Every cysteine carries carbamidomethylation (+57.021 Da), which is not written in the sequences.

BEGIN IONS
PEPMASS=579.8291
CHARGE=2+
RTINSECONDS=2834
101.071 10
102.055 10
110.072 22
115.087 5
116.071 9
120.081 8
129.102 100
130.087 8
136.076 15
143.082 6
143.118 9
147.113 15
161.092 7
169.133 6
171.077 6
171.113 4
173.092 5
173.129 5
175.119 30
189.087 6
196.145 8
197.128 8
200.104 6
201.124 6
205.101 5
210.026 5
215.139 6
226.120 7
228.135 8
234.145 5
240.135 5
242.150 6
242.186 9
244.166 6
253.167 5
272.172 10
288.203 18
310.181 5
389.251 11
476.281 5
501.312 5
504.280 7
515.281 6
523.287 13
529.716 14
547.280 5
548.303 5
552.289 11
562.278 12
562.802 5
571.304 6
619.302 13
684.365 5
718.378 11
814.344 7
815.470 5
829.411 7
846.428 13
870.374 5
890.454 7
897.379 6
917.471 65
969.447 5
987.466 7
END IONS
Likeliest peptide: LKAQVDDLTR - near certain
Modified residues: none; Elemental formula: C49H87N15O17; Precursor error: +2.8 ppm; Intensity explained: 28%; Bonds covered: 8 of 9; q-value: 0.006; Order not shown by the fragments: L8-T9
Identified fragments: 175.119 is y1, 389.251 is y3, 504.280 is y4, 619.302 is y5, 718.378 is y6, 846.428 is y7, 917.471 is y8, 523.287 is y9++, 242.186 is b2, 829.411 is y7-NH3, 101.071 is immonium Q

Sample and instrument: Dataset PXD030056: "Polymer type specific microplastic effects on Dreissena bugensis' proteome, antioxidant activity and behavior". The origin of the sample is Dreissena rostriformis bugensis. Sample conditions: material: digestive gland. Digestion: trypsin. Acquisition was done on Q Exactive HF-X.